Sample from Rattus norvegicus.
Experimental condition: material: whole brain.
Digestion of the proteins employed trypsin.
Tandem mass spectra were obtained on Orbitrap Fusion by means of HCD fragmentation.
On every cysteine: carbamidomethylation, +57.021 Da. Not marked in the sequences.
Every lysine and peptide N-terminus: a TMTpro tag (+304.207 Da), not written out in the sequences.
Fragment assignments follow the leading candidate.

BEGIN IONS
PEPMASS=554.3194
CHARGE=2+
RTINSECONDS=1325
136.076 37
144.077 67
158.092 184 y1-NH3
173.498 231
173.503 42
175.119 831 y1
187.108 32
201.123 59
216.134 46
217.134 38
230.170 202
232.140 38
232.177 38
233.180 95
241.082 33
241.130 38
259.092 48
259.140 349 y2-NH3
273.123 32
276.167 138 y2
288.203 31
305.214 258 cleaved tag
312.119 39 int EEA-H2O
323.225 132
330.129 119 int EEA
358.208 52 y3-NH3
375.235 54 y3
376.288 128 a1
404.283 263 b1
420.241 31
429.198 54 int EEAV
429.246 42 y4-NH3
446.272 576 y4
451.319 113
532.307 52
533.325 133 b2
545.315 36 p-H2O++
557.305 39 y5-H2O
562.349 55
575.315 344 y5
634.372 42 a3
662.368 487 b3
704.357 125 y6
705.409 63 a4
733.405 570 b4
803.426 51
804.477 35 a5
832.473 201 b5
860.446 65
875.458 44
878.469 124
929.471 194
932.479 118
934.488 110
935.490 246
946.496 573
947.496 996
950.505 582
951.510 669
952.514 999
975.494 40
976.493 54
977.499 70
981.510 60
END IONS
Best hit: VEEAVTR - 99%
Calculated monoisotopic mass: 1106.6256 Da
Explained intensity: 44%
Cleavages seen: 6 of 6
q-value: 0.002
Observed mass: 1106.624 Da
Residues whose order the peaks leave open: none